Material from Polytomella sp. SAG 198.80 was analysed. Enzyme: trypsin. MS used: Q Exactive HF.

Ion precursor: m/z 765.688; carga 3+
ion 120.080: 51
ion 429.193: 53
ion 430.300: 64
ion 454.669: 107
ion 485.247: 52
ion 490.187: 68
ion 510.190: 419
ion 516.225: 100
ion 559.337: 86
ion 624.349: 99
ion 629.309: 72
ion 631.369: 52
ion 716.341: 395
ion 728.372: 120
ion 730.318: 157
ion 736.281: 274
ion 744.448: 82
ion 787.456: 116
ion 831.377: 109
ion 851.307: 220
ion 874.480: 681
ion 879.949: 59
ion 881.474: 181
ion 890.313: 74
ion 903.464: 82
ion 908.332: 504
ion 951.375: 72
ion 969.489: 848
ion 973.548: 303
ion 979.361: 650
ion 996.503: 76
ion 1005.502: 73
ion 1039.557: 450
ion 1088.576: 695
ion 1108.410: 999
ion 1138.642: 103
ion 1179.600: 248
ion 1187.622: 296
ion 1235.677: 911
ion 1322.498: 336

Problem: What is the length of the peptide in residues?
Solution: 21 residues.

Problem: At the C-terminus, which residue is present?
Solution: The residue is lysine (K).

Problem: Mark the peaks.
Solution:
* 429.193 = int(DIEA)
* 430.300 = y4
* 454.669 = b8++
* 490.187 = b9++
* 510.190 = b4
* 559.337 = y5
* 736.281 = b6
* 787.456 = y7
* 851.307 = b7
* 874.480 = y8
* 890.313 = b8-H2O
* 908.332 = b8
* 951.375 = a9
* 973.548 = y9
* 979.361 = b9
* 1088.576 = y10
* 1108.410 = b10
* 1322.498 = b12

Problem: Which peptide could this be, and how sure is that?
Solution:
1. HQEDPEDGAEVDVSDIEALVK (prob. 0.99)

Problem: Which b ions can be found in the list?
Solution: b4, b6, b7, b8, b9, b10 and b12.

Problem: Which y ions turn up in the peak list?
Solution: y4, y5, y7, y8, y9 and y10.

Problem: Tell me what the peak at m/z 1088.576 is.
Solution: At m/z 1088.576: y10, corresponding to the last 10 residues (DVSDIEALVK), charge 1+.